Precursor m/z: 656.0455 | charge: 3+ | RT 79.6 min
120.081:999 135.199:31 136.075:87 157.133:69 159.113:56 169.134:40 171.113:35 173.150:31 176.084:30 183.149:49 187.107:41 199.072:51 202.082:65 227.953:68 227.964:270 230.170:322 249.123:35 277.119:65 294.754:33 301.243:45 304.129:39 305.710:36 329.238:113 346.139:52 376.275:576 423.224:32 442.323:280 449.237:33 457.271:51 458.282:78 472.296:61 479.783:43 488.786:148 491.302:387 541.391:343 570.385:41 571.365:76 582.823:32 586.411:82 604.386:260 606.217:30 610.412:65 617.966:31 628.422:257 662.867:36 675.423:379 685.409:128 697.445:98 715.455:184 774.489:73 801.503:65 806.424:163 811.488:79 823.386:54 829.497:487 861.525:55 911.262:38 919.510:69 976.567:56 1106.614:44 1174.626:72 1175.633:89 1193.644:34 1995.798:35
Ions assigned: 376.275 (y1) | 491.302 (y2) | 604.386 (y3) | 675.423 (y4) | 774.489 (y5) | 861.525 (y6) | 329.238 (b1) | 442.323 (b2) | 541.391 (b3) | 628.422 (b4) | 715.455 (b5) | 829.497 (b6) | 976.567 (b7) | 610.412 (b4-H2O) | 697.445 (b5-H2O) | 811.488 (b6-H2O) | 1174.626 (b9-H2O) | 301.243 (a1) | 801.503 (a6) | 159.113 (int VS-CO) | 171.113 (int VA) | 187.107 (int VS) | 202.082 (int SN) | 249.123 (int FE-CO) | 277.119 (int FE) | 120.081 (imm. F) | 230.170 (whole tag) | 1175.633 (b9-H2O iso1)
Hits:
1. (tmt)-VLVSSNFESVALDK(tmt), probability 99%
Calculated mass: 1965.1188 Da; Precursor mass error: -2.1 ppm; Matched intensity: 71%; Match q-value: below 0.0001; Protein: Protein disulfide-isomerase (Pdi, P54399); Precursor neutral mass: 1965.115 Da; Residues whose order the peaks leave open: none

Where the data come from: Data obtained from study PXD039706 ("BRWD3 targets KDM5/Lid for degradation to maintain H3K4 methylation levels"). The specimen is from Drosophila melanogaster. The proteins had been digested by trypsin. Fragmentation by HCD; spectra measured on Orbitrap Fusion.